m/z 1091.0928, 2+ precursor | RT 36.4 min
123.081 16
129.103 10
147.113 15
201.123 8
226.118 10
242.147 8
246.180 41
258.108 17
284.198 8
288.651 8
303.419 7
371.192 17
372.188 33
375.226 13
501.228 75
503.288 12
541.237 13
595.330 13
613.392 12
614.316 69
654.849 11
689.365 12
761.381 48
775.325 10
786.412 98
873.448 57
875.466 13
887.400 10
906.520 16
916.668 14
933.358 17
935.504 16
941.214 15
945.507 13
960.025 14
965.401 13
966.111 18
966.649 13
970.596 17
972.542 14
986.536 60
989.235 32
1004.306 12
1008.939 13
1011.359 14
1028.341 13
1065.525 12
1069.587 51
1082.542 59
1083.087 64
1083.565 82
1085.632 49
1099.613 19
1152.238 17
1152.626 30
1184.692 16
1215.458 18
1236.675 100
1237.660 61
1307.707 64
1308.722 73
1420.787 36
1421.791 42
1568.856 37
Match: [Carbamyl]-SLQELFLAHILSPWGAEVK (0.99)
PTMs: carbamylation on the N-terminus; Theoretical neutral mass: 2180.1630 Da; Precursor error: +3.7 ppm; Explained intensity: 57%; Backbone bonds with an ion: 15 of 18; Protein match: Poly [ADP-ribose] polymerase 1 (PARP1, P09874); Organism: Homo sapiens; Neutral mass: 2180.171 Da; Residues the ladder does not order: S1-Q3, G15-A16
Marked peaks:
y1-H2O	129.103
y1	147.113
internal LS	201.123
b2-H2O	226.118
internal LQ	242.147
y2	246.180
internal QE	258.108
internal LQE	371.192
b3	372.188
y3	375.226
b4	501.228
y5	503.288
internal PWGAE	541.237
b5	614.316
y6	689.365
b6	761.381
y7	786.412
y8	873.448
b8	945.507
y9	986.536
b9-NH3	1065.525
b9	1082.542
y10	1099.613
y11	1236.675
y12	1307.707
b11	1308.722
y13	1420.787
y13 isotope	1421.791

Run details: The specimen is from Homo sapiens. The sample: run type: fraction series; strain: HEK293; material: cells; fraction: 09. Protein digestion was performed with trypsin. Tandem mass spectra were obtained by HCD.